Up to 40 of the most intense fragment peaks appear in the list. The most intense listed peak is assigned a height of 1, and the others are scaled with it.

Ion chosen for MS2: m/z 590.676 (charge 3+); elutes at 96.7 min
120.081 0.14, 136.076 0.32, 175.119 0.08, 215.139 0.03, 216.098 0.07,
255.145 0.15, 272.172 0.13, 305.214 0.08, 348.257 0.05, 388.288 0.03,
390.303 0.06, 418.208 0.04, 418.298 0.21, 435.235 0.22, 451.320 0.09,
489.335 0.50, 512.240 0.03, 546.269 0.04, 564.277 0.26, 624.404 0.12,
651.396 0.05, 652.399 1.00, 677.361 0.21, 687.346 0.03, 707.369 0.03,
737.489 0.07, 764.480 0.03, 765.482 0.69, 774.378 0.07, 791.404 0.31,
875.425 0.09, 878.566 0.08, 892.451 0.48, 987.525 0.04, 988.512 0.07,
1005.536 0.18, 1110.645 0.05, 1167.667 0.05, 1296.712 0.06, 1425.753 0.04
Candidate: [TMTpro]-IAYLLTNLEYPR (confident)
Chemical formula: C77[13C]7H133N17[15N]2O22
Protein match: Anoctamin (Ano3, F1M0A0)
Position in protein: 617-628
Species: Rattus norvegicus
Observed mass: 1769.006 Da
Residues the ladder does not order: none
Fragment annotation:
136.076,imm Y
175.119,y1
215.139,internal-LT
216.098,internal-TN
255.145,y2-NH3
272.172,y2
305.214,whole tag
390.303,a1
418.208,y3-NH3
418.298,b1
435.235,y3
489.335,b2
546.269,y4-H2O
564.277,y4
624.404,a3
652.399,b3
677.361,y5
737.489,a4
765.482,b4
774.378,y6-NH3
791.404,y6
875.425,y7-NH3
878.566,b5
892.451,y7
987.525,y8-H2O
988.512,y8-NH3
1005.536,y8

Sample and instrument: The origin of the sample is Rattus norvegicus. Digestion protease: trypsin. Which instrument? Q Exactive HF.